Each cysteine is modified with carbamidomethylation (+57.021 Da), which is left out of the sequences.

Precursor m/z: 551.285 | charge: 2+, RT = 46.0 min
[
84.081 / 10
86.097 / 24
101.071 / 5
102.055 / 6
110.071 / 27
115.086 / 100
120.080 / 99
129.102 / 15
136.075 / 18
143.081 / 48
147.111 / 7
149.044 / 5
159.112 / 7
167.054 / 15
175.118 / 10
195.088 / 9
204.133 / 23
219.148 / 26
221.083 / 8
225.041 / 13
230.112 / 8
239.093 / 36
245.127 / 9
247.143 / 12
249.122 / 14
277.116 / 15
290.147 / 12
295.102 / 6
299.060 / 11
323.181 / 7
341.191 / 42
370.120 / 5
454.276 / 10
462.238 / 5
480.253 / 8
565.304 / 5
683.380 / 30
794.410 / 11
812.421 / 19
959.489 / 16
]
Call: [Carbamyl]-VFETQIHGK
Estimated confidence: very likely
Modifications: carbamylation on the N-terminus
Theoretical neutral mass: 1100.5615 Da
Share of listed intensity explained: 75%
Order not shown by the fragments: T4-Q5
Explained peaks:
a1	115.09
F immonium	120.08
b1	143.08
y3	341.19
y6	683.38
H immonium	110.07
L/I immonium	86.10
y2	204.13
y7	812.42
y8	959.49
y1-H2O	129.10
FE internal	277.12
FE-CO internal	249.12
b2	290.15
y7-H2O	794.41
y4	454.28
K-NH3 immonium	84.08
HG internal	195.09
y8(2+)	480.25
TQ internal	230.11
y1	147.11
y3-H2O	323.18
E immonium	102.06
Q immonium	101.07
y5-NH3	565.30

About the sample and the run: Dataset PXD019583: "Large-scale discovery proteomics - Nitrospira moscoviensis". Sample origin: Nitrospira moscoviensis. Sample details: run type: fraction series; strain: M-1; genome: NZ_CP011801.1; material: cells; medium: NOB mineral salts medium with nitrite; setting: membrane bioreactor, steady state; extract: soluble protein fraction, high pH reversed-phase fractionated; fraction: high pH fraction 4. Proteolysis: trypsin. Recorded on Q Exactive.